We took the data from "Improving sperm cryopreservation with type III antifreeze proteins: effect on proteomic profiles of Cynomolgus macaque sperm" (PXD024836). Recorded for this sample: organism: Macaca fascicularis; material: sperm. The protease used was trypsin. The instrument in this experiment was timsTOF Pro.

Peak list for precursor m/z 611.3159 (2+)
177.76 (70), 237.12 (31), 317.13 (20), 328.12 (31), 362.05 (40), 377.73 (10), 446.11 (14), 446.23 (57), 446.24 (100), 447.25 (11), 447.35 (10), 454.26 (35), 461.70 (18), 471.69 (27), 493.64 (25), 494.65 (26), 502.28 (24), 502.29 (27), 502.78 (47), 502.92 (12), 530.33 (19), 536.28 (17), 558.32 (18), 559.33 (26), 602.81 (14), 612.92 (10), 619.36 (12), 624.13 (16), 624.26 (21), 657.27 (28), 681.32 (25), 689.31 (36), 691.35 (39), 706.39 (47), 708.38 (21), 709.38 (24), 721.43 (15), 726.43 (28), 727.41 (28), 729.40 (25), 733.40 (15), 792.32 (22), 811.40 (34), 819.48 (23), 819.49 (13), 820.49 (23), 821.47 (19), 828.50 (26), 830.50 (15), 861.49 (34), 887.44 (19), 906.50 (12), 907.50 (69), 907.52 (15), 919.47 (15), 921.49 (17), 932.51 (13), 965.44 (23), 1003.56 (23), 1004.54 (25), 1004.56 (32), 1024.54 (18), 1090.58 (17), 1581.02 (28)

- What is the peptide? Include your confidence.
  1. MSPSLFLPAMK [0.99]

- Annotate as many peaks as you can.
  y4 446.24; y5 559.33; y6 706.39; y7 819.48; y8 906.50; y9 1003.56; y9++ 502.29; y10 1090.58; prec-NH3++ 602.81; y7 isotope 820.49

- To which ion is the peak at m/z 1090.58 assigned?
  The peak at m/z 1090.58 comes from y10, that is, the last 10 residues (SPSLFLPAMK), charge 1+.

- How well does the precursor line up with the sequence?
  By calculation the m/z is 611.3221, which means an error of -10.2 ppm.